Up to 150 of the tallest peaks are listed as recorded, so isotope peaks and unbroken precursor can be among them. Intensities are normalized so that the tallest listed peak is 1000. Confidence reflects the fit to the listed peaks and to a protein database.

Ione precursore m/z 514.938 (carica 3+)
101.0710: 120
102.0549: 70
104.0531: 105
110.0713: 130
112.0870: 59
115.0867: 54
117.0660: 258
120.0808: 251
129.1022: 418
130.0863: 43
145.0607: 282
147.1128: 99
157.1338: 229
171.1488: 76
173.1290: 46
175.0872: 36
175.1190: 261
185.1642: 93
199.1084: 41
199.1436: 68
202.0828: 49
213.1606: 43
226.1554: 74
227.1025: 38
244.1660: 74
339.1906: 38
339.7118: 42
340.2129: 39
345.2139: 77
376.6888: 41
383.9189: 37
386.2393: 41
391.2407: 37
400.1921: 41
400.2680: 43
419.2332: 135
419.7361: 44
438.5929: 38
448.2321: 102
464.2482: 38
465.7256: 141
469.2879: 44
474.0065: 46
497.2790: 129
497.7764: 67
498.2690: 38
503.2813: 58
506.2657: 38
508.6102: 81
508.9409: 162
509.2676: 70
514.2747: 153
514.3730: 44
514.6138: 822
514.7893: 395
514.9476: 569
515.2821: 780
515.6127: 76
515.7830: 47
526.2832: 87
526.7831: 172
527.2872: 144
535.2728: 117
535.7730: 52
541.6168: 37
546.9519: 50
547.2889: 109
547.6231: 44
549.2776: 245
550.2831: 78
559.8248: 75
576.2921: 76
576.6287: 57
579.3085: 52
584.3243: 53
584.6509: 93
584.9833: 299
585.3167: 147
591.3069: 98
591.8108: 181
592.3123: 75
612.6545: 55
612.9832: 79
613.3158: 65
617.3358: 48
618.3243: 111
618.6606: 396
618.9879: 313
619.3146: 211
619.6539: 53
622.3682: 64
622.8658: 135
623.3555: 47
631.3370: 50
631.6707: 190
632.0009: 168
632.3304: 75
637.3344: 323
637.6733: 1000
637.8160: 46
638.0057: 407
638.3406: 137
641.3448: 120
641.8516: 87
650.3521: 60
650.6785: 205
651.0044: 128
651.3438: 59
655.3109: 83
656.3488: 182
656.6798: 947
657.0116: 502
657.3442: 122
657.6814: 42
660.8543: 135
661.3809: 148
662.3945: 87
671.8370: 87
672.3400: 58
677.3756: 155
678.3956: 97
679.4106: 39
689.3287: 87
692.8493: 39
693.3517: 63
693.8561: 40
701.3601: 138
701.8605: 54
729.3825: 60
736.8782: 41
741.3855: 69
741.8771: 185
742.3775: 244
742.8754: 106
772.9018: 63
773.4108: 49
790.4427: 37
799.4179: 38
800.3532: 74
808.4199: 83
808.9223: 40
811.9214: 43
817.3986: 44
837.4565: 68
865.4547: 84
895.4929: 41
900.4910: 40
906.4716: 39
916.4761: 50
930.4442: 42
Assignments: 147.1128 -> y1, 895.4929 -> y7, 535.2728 -> y8++, 591.8108 -> y9++, 641.3448 -> y10++, 129.1022 -> y1-H2O, 130.0863 -> y1-NH3, 508.9409 -> precursor-H2O+++, 509.2676 -> precursor-NH3+++, 102.0549 -> immonium E, 120.0808 -> immonium F, 535.7730 -> y8++ iso1, 592.3123 -> y9++ iso1, 641.8516 -> y10++ iso1
Assignment: GGFVIC(+71.04)KEEYAKK (40%) or something unlisted (60%)
Measured neutral mass: 1541.792 Da

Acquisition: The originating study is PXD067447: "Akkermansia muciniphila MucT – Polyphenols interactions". Sample source (organism): Akkermansia muciniphila ATCC BAA-835. Conditions of this sample: strain: MucT (ATCC BAA-835); material: cells; medium: basal medium; treatment: vehicle control; time: 12 h. The sample was digested using trypsin. Fragment spectra were generated by HCD and measured on Orbitrap Exploris 480.